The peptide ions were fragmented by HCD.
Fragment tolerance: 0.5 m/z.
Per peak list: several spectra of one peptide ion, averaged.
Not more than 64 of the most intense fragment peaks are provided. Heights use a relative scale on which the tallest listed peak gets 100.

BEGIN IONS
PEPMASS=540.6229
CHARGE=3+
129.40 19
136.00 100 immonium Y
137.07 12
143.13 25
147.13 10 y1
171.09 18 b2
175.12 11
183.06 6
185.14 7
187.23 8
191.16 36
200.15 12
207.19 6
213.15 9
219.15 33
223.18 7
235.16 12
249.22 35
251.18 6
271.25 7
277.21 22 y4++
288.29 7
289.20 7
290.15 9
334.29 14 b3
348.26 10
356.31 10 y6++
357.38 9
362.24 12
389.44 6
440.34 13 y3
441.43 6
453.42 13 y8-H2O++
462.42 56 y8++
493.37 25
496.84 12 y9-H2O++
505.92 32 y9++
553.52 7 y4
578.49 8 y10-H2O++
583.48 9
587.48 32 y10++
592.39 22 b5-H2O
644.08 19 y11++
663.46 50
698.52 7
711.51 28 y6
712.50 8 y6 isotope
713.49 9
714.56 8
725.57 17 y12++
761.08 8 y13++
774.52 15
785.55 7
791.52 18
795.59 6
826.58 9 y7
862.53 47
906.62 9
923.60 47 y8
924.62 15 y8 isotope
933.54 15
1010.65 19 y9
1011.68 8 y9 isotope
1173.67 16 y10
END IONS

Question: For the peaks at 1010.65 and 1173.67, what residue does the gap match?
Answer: Gap: 163.02 | Match: tyrosine (Y) | Residue mass: 163.06

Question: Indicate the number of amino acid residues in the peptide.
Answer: The peptide is 14 residues long.

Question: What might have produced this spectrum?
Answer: VAYLYSPDGTLHRK - secure, 99%

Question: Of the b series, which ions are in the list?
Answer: b2 and b3.

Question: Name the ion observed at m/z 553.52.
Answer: The m/z 553.52 peak is y4, meaning the last 4 residues (LHRK), charge 1+.